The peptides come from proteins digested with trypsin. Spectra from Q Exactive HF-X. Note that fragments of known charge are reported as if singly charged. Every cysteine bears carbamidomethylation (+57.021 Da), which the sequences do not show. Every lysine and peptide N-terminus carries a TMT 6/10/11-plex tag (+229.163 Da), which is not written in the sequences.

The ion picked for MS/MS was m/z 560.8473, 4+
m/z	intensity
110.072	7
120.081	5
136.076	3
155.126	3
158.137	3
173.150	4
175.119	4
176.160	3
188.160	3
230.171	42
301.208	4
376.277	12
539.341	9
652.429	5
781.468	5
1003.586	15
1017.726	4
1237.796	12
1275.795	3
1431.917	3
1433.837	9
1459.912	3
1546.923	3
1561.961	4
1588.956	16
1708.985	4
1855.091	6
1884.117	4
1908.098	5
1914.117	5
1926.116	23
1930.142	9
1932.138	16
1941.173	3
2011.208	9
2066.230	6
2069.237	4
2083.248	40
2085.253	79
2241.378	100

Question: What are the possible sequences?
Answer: ATEKDKVEIYK, confident

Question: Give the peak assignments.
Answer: immonium Y at 136.08; cleaved tag at 230.17; b1 at 301.21; y1 at 376.28; y2 at 539.34; y3 at 652.43; y4 at 781.47; b5 at 1003.59; y6 at 1237.80; a7 at 1431.92; b7 at 1459.91; b8 at 1588.96

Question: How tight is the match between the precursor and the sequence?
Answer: Theoretical m/z 560.8473; mass error +0.1 ppm.